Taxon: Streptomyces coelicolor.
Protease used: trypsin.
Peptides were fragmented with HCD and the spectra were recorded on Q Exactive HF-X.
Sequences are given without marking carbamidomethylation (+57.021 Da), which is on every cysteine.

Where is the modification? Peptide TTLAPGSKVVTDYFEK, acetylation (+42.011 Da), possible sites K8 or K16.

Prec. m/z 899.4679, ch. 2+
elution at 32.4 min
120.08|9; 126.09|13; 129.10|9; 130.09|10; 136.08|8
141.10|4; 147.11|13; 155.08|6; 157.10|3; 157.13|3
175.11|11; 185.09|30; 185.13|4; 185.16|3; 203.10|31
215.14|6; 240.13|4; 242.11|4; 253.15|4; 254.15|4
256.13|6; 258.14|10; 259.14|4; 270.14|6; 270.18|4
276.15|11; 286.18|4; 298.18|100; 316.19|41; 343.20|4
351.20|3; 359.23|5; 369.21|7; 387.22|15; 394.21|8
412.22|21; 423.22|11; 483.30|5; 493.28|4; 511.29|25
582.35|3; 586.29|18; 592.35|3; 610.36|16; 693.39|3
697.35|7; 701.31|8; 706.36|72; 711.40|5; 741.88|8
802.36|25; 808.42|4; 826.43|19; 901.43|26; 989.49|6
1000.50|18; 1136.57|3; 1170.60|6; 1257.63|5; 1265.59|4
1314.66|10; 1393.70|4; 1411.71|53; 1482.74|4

The site that agrees with y4 at 586.29, y6 at 802.36 and y7 at 901.43 is K8 and not K16. K8 is the modified position, so the peptide reads TTLAPGSK(+42.01)VVTDYFEK.

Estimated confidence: 99%
Peak identities:
120.08,immonium F
126.09,immonium K(ac)-NH3
129.10,y1-H2O
130.09,y1-NH3
136.08,immonium Y
147.11,y1
155.08,internal PG
157.13,internal LA-CO
175.11,a2
185.09,b2-H2O
185.13,internal LA
203.10,b2
215.14,internal TL
242.11,internal PGS
258.14,y2-H2O
270.18,internal K(+42.01)V
276.15,y2
286.18,internal TLA
298.18,b3-H2O
316.19,b3
359.23,a4
369.21,b4-H2O
387.22,b4
412.22,internal PGSK(+42.01)
423.22,y3
511.29,internal PGSK(+42.01)V
586.29,y4
610.36,internal PGSK(+42.01)VV
697.35,y12-H2O++
701.31,y5
706.36,y12++
741.88,y13++
802.36,y6
901.43,y7
1000.50,y8
1170.60,y9
1257.63,y10
1314.66,y11
1393.70,y12-H2O
1411.71,y12
1482.74,y13